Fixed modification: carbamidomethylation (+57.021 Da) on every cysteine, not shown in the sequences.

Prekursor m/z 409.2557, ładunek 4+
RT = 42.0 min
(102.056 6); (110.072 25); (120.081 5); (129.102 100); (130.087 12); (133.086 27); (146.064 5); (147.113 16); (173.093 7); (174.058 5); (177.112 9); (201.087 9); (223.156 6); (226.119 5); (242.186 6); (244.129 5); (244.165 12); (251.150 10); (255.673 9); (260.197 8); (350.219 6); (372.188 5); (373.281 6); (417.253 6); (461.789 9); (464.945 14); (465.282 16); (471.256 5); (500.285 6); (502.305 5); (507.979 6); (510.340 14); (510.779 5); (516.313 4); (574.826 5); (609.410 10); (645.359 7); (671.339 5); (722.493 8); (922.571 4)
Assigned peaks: 147.113 is y1 +K, 260.197 is y2 +L, 373.281 is y3 +I, 510.340 is y4 +H, 255.673 is y4²⁺, 609.410 is y5 +V, 722.493 is y6 +L, 922.571 is y8 +AE, 461.789 is y8²⁺, 464.945 is y13³⁺, 242.186 is b2 +LK, 129.102 is y1-H2O, 130.087 is y1-NH3, 177.112 is b4-NH3²⁺, 350.219 is internal LVH, 372.188 is internal KGAD, 102.056 is immonium E, 110.072 is immonium H, 465.282 is y13³⁺ M+1
Sequences that fit:
  LKGADKVAELVHILK (confidence 99%)
Precursor mass error: +0.6 ppm
Explained intensity: 65%
Backbone bonds with an ion: 8 of 14
Source protein: Probable ATP-dependent RNA helicase DDX28 (DDX28, Q9NUL7)
Location: 372-386
Species: Homo sapiens
Measured neutral mass: 1632.994 Da
Stretches of unproven order: L1-K2, G3-V7, A8-E9

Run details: This one is from Homo sapiens. Recorded for this sample: strain: HEK293T; medium: DMEM with 10% fetal calf serum and 2 mM glutamine; method: Q Exactive, HCD, label-free. Cleavage enzyme: trypsin. The experiment used HCD for fragmentation.